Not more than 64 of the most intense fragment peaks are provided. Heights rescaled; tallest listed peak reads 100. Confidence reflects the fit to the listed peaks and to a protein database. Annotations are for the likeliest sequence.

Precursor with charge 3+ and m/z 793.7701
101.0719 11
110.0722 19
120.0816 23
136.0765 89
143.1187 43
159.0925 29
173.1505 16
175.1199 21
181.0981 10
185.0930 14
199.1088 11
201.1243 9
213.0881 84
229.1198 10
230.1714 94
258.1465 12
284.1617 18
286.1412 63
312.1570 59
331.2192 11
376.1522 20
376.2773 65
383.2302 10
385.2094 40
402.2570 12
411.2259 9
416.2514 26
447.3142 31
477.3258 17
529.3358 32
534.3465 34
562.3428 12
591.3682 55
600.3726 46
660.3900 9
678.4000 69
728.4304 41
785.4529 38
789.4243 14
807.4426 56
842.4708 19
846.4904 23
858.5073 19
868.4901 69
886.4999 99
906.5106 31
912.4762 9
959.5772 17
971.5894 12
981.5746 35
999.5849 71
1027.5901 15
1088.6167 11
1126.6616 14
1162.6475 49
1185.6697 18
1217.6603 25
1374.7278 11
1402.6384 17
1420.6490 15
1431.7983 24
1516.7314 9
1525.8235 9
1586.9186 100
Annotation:
101.0719: imm. Q
136.0765: imm. Y
159.0925: imm. W
185.0930: internal PD-CO
201.1243: internal VE-CO
213.0881: internal PD
229.1198: internal VE
230.1714: tag ion
312.1570: internal PDV
376.1522: internal YPD
376.2773: y1
411.2259: internal PDVV
416.2514: b1
477.3258: y2
529.3358: b2
534.3465: y3
591.3682: y4
600.3726: b3
660.3900: y5-H2O
678.4000: y5
728.4304: b4
785.4529: b5
807.4426: y6
858.5073: a6
868.4901: b6-H2O
886.4999: b6
906.5106: y7
971.5894: a7
981.5746: b7-H2O
999.5849: b7
1162.6475: b8
1217.6603: y10
1374.7278: b10
Possible sequences:
1) (tmt)-WLAQGTIYPDVVESGGTK(tmt), 99%
Calculated monoisotopic mass: 2378.2888 Da
Error: -0.1 ppm
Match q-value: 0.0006
Neutral mass: 2378.288 Da
Stretches of unproven order: P9-D10

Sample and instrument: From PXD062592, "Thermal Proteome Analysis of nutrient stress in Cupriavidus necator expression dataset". The sample was prepared from Cupriavidus necator H16. The sample: strain: H16; material: cells. Cleaved with trypsin. Spectra were acquired on Q Exactive. Fragment peaks have been charge-reduced to 1+ wherever their charge could be determined.